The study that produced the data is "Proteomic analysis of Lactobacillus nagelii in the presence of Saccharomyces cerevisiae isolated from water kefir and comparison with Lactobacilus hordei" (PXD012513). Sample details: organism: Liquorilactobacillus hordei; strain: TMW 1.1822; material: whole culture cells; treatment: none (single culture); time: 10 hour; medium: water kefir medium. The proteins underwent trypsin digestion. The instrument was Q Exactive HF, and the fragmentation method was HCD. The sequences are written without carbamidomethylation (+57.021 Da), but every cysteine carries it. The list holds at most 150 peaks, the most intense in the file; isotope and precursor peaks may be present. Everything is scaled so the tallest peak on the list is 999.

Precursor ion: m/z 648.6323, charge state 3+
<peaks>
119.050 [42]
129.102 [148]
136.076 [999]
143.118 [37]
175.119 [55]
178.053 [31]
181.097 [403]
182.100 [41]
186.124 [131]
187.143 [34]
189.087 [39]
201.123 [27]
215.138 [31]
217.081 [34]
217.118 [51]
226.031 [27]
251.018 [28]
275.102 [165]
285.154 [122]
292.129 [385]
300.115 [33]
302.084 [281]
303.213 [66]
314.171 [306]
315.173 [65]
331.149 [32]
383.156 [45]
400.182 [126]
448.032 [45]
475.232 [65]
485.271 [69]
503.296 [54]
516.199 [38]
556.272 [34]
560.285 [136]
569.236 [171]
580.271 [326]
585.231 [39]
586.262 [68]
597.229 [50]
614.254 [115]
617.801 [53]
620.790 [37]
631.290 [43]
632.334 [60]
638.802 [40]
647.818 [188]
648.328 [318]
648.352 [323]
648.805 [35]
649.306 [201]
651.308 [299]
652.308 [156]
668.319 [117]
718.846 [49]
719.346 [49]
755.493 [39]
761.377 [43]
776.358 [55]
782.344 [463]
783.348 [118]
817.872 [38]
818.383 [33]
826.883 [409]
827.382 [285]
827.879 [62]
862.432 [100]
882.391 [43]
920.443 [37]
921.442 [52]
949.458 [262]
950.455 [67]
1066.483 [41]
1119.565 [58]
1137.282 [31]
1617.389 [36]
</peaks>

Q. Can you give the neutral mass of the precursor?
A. With 1.00728 as the proton mass, (m/z − 1.00728) × 3 = 1942.875 Da.

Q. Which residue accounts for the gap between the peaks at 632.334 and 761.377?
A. Gap of 129.043 observed, consistent with residue mass 129.043 for glutamate (E).

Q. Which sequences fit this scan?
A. {"YQTDTTDGLSTEEAEKR": "99%"}

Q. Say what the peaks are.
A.
175.119: y1
303.213: y2
503.296: y4
632.334: y5
761.377: y6
862.432: y7
949.458: y8
475.232: y8^2+
1119.565: y10
560.285: y10^2+
617.801: y11^2+
668.319: y12^2+
718.846: y13^2+
776.358: y14^2+
826.883: y15^2+
292.129: b2
817.872: y15-H2O^2+
882.391: y16-NH3^2+
275.102: b2-NH3
189.087: ST internal
201.123: LS internal
217.081: TD internal
136.076: imm Y
719.346: y13^2+ iso1
827.382: y15^2+ iso1
827.879: y15^2+ iso2
950.455: y8 iso1

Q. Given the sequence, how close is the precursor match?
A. The expected m/z is 648.6325, making the error -0.3 ppm.

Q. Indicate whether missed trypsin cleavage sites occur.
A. The chain stayed uncut after K16, which makes 1.

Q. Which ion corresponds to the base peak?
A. The peak at m/z 136.076 comes from imm Y, that is, the immonium ion of tyrosine.

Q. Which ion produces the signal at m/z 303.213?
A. m/z 303.213 represents y2, namely the last 2 residues (KR), charge 1+.